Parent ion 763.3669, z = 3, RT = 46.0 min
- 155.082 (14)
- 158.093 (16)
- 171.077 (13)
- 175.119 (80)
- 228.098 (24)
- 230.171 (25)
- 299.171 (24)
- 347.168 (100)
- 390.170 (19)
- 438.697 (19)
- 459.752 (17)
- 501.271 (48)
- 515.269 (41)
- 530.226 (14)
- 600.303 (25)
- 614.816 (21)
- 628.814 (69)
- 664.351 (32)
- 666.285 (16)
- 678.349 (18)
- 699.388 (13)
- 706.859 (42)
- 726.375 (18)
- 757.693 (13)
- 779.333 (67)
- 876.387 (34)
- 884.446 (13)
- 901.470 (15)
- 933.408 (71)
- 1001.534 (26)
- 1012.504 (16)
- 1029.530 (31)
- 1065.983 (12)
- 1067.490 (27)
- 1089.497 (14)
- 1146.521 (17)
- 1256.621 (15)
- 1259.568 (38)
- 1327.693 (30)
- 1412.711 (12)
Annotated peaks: 175.12 [y1 +R]; 347.17 [y3 +GD]; 666.29 [y6 +GFD]; 779.33 [y7 +P[Oxidation]]; 390.17 [y7 2+]; 876.39 [y8 +P]; 438.70 [y8 2+]; 933.41 [y9 +G]; 1089.50 [y11 +GV]; 1146.52 [y12 +G]; 1259.57 [y13 +P[Oxidation]]; 901.47 [b7]; 1029.53 [b8 +Q]; 515.27 [b8 2+]; 600.30 [b10 2+ +P[Oxidation]G]; 1256.62 [b11 +G]; 628.81 [b11 2+]; 678.35 [b12 2+ +V]; 1412.71 [b13 +G]; 706.86 [b13 2+]; 158.09 [y1-NH3]; 299.17 [b4-NH3 2+]; 726.38 [b5-NH3]; 884.45 [b7-NH3]; 1012.50 [b8-NH3]; 1001.53 [a8]; 757.69 [precursor-NH3 3+]; 155.08 [GP internal]; 171.08 [P[Oxidation]G internal]; 228.10 [P[Oxidation]GG internal]; 530.23 [PP[Oxidation]GFD internal]; 230.17 [whole tag]
Shortlist: {"[TMT6plex]-GNRGETGQP[Oxidation]GGVGPP[Oxidation]GFDGDR": "fairly high"}
Elemental formula: C91[13C]4H147N30[15N]O35
Monoisotopic mass: 2287.0780 Da
Mass error: +0.4 ppm
Matched intensity: 83%
Bond coverage: 11 of 20

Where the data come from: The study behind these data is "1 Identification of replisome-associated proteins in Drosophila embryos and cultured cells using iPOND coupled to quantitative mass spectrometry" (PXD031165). Organism(s): Drosophila melanogaster. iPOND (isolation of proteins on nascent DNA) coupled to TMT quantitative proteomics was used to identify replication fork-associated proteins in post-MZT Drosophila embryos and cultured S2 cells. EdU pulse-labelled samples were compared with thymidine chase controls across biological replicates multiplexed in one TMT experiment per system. For digestion, trypsin was used. Peptide fragmentation: HCD.